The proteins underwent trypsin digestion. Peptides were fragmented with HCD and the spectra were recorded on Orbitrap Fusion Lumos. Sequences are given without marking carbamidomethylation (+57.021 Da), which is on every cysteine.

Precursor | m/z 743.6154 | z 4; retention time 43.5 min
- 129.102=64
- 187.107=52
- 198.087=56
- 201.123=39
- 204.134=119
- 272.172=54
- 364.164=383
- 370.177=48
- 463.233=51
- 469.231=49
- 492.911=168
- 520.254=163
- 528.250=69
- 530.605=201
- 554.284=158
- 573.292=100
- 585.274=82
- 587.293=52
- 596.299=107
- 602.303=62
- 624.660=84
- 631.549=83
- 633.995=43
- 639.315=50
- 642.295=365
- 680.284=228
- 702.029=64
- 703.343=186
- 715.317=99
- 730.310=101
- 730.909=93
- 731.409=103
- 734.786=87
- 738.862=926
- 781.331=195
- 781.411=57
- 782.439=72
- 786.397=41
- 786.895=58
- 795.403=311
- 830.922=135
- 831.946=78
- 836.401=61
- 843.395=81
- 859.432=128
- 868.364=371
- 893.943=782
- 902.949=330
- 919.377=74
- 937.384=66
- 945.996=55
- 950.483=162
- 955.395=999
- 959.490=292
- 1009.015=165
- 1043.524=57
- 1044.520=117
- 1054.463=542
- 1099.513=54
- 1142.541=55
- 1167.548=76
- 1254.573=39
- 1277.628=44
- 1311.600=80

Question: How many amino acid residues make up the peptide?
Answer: Number of residues: 30.

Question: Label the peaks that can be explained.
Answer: 204.134 = y2 +GK; 364.164 = y3 +C; 463.233 = y4 +V; 520.254 = y5 +G; 680.284 = y6 +C; 781.331 = y7 +T; 868.364 = y8 +S; 955.395 = y9 +S; 1054.463 = y10 +V; 1167.548 = y11 +L; 1254.573 = y12 +S; 1311.600 = y13 +G; 528.250 = b5; 585.274 = b6 +G; 642.295 = b7 +G; 370.177 = b8(2+) +P; 836.401 = b9 +P; 1277.628 = b13; 639.315 = b13(2+); 703.343 = b14(2+) +Q; 469.231 = b14(3+); 738.862 = b15(2+) +A; 492.911 = b15(3+); 795.403 = b16(2+) +L; 530.605 = b16(3+); 830.922 = b17(2+) +A; 554.284 = b17(3+); 859.432 = b18(2+) +G; 573.292 = b18(3+); 902.949 = b19(2+) +S; 602.303 = b19(3+); 959.490 = b20(2+) +L; 702.029 = b22(3+) +VS; 129.102 = y1-18; 187.107 = y2-17; 937.384 = y9-18; 1044.520 = b11-17; 786.397 = b16-18(2+); 786.895 = b16-17(2+); 893.943 = b19-18(2+); 950.483 = b20-18(2+); 201.123 = internal SL

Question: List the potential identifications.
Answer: RNEGAGGPPPKTDQALAGSLVSSTCGVCGK (99%)